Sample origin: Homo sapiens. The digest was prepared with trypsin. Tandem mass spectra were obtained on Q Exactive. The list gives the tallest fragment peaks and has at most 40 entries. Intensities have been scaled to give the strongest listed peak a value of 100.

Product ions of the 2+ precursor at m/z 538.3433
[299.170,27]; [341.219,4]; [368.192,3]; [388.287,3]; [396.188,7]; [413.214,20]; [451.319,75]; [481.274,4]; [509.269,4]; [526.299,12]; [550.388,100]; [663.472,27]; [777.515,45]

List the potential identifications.
NALNIVK(+304.21)
Probability: 98%

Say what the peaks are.
299.17 [b(3)] | 341.22 [internal LNI] | 396.19 [b(4)-17] | 413.21 [b(4)] | 451.32 [y(1)] | 509.27 [b(5)-17] | 526.30 [b(5)] | 550.39 [y(2)] | 663.47 [y(3)] | 777.52 [y(4)]

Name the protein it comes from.
C-Jun-amino-terminal kinase-interacting protein 4 (SPAG9, O60271), residues 425 to 431.

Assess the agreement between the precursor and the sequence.
Computed m/z 538.3434, giving -0.1 ppm error.

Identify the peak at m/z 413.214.
m/z: 413.214 | Ion: b(4) | Description: the first 4 residues (NALN), charge 1+